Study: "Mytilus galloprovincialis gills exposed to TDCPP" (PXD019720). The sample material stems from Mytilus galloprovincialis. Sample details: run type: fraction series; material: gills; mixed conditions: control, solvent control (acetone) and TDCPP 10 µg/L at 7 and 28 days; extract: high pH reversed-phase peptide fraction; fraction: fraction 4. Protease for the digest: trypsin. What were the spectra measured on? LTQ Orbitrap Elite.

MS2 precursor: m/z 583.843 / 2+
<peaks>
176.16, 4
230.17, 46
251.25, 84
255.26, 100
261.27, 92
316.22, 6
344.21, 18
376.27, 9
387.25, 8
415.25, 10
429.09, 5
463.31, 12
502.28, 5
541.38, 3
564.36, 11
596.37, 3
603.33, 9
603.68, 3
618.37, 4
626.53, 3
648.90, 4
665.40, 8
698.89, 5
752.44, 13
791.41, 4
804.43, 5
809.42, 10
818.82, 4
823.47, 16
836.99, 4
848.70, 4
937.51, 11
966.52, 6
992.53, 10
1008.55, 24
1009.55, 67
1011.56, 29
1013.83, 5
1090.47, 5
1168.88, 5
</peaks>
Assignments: 376.27 [y1]; 463.31 [y2]; 564.36 [y3]; 665.40 [y4]; 752.44 [y5]; 823.47 [y6]; 344.21 [b1]; 415.25 [b2]; 502.28 [b3]; 603.33 [b4]; 791.41 [b6]; 316.22 [a1]; 387.25 [a2]; 230.17 [whole tag]
Peptide call: [TMT6plex]-NASTTSK[TMT6plex] (0.99)
PTMs: a TMT 6/10/11-plex tag on the N-terminus and a TMT 6/10/11-plex tag on K7
Monoisotopic mass: 1165.6708 Da
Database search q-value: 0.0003
Stretches of unproven order: none